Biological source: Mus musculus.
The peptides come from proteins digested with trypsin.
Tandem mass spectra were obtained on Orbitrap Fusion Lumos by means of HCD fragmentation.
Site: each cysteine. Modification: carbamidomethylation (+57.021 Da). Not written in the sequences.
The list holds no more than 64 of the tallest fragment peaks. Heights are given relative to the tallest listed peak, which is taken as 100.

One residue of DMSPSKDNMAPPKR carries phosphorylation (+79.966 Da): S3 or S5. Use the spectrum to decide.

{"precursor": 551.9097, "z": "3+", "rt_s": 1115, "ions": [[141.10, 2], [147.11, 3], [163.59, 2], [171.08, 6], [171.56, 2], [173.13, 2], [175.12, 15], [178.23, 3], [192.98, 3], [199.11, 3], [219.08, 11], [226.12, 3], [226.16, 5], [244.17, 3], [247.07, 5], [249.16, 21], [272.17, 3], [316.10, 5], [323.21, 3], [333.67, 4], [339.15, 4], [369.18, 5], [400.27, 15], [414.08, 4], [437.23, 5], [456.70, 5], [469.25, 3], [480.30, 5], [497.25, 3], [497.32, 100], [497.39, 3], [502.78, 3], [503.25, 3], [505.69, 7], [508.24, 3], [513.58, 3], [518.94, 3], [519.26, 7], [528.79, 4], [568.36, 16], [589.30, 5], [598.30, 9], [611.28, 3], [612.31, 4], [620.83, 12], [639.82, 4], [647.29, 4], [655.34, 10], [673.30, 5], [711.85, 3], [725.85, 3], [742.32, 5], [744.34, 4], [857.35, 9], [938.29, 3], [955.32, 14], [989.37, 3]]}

Evidence: b3 at 414.08 and y11²⁺ at 620.83. Fits S3. Does not fit S5. The modification is located at S3, i.e. DMS[Phospho]PSKDNMAPPKR.

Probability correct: 0.99
Ion assignments:
y1: 175.12
a2: 219.08
internal PK: 226.16
b2: 247.07
y4²⁺: 249.16
b3-H3PO4: 316.10
internal PPK: 323.21
y3: 400.27
b3: 414.08
y4-NH3: 480.30
y4: 497.32
prec-H3PO4³⁺: 519.26
y9²⁺: 528.79
y5: 568.36
y11-NH3²⁺: 612.31
y11²⁺: 620.83
y12-H3PO4²⁺: 655.34
internal PSKDNM: 673.30
b8-H3PO4: 857.35
b8-NH3: 938.29
b8: 955.32